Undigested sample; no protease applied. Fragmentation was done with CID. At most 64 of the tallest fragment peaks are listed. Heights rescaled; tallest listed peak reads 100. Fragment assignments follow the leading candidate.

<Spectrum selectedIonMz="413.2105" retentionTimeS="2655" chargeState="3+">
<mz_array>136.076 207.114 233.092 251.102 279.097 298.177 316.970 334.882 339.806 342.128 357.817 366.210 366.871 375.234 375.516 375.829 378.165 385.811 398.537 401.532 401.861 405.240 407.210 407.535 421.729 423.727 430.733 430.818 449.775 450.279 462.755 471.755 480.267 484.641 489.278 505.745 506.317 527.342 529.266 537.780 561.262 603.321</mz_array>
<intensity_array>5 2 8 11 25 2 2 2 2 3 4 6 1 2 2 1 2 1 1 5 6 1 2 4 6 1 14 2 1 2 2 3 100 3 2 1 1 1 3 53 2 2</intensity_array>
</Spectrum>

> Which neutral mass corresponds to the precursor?
M = (m/z − 1.00728) × 3 = 1236.610 Da.

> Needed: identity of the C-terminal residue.
Leucine or isoleucine, written L/I.

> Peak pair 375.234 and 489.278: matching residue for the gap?
They sit 114.044 apart, and that matches asparagine (N) (residue mass 114.043).

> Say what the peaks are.
immonium Y	136.076
a2	251.102
b2	279.097
y6++	366.210
y3	375.234
b3	378.165
p-H2O+++	407.210
p-NH3+++	407.535
y7-H2O++	421.729
y7++	430.733
y8-NH3++	471.755
y8++	480.267
y4	489.278
y9-NH3++	529.266
y9++	537.780
y5	603.321

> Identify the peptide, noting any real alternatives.
1. YDVEKNNSRI (prob. 0.99)

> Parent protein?
Histone H1.4 (H1-4, P10412), residues 71 to 80; the same sequence is also encoded elsewhere (other genes: 5).